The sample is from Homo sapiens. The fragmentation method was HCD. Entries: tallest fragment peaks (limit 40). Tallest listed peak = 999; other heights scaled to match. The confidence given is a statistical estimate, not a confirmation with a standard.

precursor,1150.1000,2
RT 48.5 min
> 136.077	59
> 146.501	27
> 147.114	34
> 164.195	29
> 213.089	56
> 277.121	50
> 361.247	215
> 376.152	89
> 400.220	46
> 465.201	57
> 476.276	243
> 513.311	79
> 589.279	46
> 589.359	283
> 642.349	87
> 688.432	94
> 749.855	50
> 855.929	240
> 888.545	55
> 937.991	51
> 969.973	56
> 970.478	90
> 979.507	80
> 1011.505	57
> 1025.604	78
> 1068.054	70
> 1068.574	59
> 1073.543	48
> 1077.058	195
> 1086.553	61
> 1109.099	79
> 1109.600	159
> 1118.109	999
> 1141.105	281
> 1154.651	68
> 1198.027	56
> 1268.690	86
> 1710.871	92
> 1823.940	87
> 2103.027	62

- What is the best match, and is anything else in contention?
  - KAAELEM[+15.9949]ELNEHSLVIDTLK	90%

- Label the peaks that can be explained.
  147.11 [y1] | 361.25 [y3] | 476.28 [y4] | 589.36 [y5] | 688.43 [y6] | 888.55 [y8] | 1025.60 [y9] | 1154.65 [y10] | 1268.69 [y11] | 400.22 [b4] | 513.31 [b5] | 642.35 [b6] | 749.86 [b13 2+] | 1710.87 [b15] | 855.93 [b15 2+] | 1823.94 [b16] | 969.97 [b17 2+] | 1077.06 [b19 2+] | 1011.51 [b18-H2O 2+] | 1068.05 [b19-H2O 2+] | 1118.11 [precursor-CH4SO 2+] | 1141.11 [precursor-H2O 2+] | 970.48 [b17 2+ 13C]

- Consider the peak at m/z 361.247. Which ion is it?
  Ion: y3. m/z: 361.247. Corresponds to the last 3 residues (TLK), charge 1+.

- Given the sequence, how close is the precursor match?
  Calc. m/z 1150.0961, error +3.4 ppm.

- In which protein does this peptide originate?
  Prefoldin subunit 2 (PFDN2, Q9UHV9), residues 43 to 62.